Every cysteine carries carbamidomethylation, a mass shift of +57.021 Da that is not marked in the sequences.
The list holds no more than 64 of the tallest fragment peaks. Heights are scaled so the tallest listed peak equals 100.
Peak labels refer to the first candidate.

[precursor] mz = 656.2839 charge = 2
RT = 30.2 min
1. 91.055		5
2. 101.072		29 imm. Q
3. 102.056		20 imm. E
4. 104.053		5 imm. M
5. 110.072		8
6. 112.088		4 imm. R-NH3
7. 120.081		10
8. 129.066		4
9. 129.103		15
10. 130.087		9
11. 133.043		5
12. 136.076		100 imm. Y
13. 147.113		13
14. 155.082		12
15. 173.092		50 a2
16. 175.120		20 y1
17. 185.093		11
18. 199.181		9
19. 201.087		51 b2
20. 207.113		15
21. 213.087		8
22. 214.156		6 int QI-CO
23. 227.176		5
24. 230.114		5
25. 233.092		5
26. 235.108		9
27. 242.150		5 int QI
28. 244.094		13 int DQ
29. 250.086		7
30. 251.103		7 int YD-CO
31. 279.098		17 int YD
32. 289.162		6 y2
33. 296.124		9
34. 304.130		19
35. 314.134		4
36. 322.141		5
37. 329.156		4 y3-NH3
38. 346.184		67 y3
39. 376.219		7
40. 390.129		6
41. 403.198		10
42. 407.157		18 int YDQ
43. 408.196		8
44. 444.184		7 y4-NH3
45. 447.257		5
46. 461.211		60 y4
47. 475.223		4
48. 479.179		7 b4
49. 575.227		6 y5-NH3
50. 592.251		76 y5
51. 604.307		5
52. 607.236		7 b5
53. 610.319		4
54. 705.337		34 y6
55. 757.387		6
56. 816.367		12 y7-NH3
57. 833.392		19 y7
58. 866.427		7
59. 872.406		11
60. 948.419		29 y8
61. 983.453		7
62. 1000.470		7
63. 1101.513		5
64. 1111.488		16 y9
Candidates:
1. AEYDQIMN[Deamidated]GNR, 0.99
Modified residues: deamidation on N8
Elemental formula: C53H82N16O21S
Theoretical neutral mass: 1310.5561 Da
Intensity explained: 71%
Cleavages seen: 9 of 10

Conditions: The digest was prepared with trypsin. Fragmentation method: HCD.